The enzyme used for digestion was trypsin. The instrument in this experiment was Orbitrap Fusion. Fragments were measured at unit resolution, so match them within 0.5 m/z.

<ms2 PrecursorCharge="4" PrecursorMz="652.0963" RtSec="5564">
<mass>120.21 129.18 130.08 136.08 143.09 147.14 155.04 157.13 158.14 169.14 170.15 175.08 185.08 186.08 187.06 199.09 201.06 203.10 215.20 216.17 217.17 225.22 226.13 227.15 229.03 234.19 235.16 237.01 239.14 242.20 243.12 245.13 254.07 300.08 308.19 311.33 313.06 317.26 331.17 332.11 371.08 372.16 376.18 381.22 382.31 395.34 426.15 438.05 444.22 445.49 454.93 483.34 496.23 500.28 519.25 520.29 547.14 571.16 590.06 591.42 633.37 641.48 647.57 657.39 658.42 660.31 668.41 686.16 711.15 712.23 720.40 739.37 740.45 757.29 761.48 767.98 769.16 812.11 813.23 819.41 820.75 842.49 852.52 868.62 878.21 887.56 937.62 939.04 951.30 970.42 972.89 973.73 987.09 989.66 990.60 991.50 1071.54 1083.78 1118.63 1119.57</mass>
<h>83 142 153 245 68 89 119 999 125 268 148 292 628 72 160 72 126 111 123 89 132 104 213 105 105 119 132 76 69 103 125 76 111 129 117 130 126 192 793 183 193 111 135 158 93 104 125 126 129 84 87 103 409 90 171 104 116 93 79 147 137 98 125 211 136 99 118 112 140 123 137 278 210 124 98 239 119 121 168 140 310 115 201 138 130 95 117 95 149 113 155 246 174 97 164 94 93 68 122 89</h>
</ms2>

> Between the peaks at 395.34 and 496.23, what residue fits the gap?
The residue mass of threonine (T) is 101.05, which matches the gap of 100.89.

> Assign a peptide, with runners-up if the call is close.
TERLPAALIQGLRDYFGAHTYGR - near certain

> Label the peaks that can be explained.
157.13 y(1)-18 | 185.08 b(3)-18^2 | 496.23 y(4) | 820.75 y(14)^2 | 175.08 y(1) | 739.37 b(7) | 136.08 immonium Y | 767.98 b(14)^2 | 852.52 b(8) | 987.09 b(18)^2 | 633.37 y(5) | 668.41 b(6) | 203.10 a(2) | 395.34 y(3) | 483.34 b(9)^2 or b(4)-17 | 761.48 y(7) | 1071.54 y(9) | 500.28 b(4) | 120.21 immonium F

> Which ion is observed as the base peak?
m/z 157.13 is due to y(1)-18, that is, the last residue (R), charge 1+ after loss of water.

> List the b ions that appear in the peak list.
b4, b6, b7, b8, b14 and b18.